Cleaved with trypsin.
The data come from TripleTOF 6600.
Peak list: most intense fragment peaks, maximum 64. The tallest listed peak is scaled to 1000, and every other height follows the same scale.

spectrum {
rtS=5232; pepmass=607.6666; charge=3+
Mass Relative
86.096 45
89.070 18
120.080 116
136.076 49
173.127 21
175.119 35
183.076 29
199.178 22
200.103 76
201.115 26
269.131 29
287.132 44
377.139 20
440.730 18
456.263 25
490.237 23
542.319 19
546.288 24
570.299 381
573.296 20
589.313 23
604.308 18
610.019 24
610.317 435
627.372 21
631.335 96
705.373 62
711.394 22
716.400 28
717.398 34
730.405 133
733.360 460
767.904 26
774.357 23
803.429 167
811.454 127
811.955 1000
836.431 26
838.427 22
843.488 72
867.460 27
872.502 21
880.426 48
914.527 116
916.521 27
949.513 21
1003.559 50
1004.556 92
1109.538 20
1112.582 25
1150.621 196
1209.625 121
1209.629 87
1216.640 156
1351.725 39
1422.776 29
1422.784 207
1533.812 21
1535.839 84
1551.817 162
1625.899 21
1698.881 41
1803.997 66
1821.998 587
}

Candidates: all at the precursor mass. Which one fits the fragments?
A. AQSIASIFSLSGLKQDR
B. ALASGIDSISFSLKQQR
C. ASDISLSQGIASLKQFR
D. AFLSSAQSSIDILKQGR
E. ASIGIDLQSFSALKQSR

A: AQSIASIFSLSGLKQDR. The number of matched b and y ions is 10 for A, 2 for B, 1 for C, 1 for D and 2 for E.

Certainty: 0.99
Peak identities: 86.096 imm. L/I; 120.080 imm. F; 175.119 y1; 183.076 b2-NH3; 200.103 b2; 287.132 b3; 711.394 y13 2+; 716.400 y6; 803.429 y7; 811.454 y15 2+; 916.521 y8; 1003.559 y9; 1150.621 y10
Likely co-fragmented peptide: RLDANYFQTLPYLENFNKGK, 4+, precursor 608.57. Ions: 570.299 b5; 733.360 b6; 836.431 y7; 880.426 b7; 949.513 y8; 1109.538 b9; 1209.625 y10; 1551.817 y13; 1698.881 y14